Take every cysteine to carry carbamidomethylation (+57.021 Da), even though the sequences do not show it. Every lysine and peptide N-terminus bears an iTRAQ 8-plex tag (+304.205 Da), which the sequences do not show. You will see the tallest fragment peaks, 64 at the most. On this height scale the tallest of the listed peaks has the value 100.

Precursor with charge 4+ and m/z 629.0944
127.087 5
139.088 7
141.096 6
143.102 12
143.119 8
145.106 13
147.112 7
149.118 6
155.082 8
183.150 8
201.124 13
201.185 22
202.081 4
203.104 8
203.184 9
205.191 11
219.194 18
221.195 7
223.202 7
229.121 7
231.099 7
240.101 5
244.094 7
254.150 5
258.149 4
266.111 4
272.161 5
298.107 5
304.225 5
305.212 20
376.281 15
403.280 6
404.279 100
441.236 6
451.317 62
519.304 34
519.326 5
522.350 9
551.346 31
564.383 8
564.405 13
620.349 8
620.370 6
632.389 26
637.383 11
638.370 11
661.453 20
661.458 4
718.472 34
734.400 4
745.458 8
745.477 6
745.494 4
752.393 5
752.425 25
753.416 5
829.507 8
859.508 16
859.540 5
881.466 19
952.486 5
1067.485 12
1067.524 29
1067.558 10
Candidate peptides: {"VFSNEADLSGITEQGPLK": "high, 99%"}
Modified residues: only the fixed ones
Calculated monoisotopic mass: 2512.3634 Da
Error: -5.9 ppm
Explained intensity: 54%
Cleavages seen: 11 of 17
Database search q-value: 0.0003
Protein: Serpin domain-containing protein (SERPINA4, A0ABI7Y024)
Observed mass: 2512.348 Da
Residues the ladder does not order: L8-Q14
Ion assignments: 451.317 y1 +K | 564.405 y2 +L | 661.453 y3 +P | 718.472 y4 +G | 404.279 b1 +V | 551.346 b2 +F | 638.370 b3 +S | 752.425 b4 +N | 881.466 b5 +E | 952.486 b6 +A | 1067.524 b7 +D | 829.507 y5-NH3 | 620.370 b3-H2O | 734.400 b4-H2O | 376.281 a1 | 127.087 int. GP-CO | 155.082 int. GP | 201.124 int. LS | 202.081 int. SN | 254.150 int. GIT-H2O | 272.161 int. GIT | 305.212 intact tag

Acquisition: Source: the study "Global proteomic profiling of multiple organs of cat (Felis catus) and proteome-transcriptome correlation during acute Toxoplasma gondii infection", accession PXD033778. The sample derives from Felis catus. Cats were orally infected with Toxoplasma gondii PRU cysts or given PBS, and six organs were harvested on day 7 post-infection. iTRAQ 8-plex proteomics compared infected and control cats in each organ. The sample: time: 7 days post-infection. Digestion: trypsin. The instrument in this experiment was TripleTOF 5600.